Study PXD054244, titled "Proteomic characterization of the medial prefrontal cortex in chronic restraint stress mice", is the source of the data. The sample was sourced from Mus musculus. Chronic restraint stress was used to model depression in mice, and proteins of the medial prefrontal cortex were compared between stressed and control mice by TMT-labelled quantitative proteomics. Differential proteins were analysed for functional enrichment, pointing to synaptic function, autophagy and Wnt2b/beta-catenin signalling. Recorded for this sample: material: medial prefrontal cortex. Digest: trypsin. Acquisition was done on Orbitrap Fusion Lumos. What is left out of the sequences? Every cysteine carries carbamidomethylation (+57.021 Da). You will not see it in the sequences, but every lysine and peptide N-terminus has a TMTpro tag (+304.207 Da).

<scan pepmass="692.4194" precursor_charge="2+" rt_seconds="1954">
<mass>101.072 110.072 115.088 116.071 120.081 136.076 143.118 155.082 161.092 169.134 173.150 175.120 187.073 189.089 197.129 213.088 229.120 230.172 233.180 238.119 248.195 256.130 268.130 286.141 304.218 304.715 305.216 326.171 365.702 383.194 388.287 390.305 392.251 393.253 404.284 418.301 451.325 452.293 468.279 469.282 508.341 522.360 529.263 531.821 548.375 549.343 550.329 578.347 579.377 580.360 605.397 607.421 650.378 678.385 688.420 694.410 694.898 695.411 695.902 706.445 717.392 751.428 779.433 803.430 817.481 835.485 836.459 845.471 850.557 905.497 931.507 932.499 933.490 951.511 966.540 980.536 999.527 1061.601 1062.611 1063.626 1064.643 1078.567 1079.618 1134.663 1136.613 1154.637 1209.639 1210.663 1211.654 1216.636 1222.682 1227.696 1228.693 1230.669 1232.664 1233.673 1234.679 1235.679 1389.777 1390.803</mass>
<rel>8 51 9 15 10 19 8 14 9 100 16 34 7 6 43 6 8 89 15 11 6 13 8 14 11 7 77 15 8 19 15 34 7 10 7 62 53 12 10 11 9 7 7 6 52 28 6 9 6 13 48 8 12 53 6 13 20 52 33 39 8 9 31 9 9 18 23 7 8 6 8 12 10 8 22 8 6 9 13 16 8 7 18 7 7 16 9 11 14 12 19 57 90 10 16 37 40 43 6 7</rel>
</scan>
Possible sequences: {"LMETGPK": 0.90}
Molecular formula: C49[13C]14H108N10[15N]4O17S
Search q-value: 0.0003
Residues whose order the peaks leave open: none
Explained peaks:
int. TGP-H2O: 238.12
int. TGP: 256.13
cleaved tag: 305.22
a1: 390.31
b1: 418.30
y1: 451.33
y2: 548.38
b2: 549.34
y3: 605.40
b3: 678.39
y4: 706.45
b4: 779.43
y5-H2O: 817.48
y5: 835.49
b5: 836.46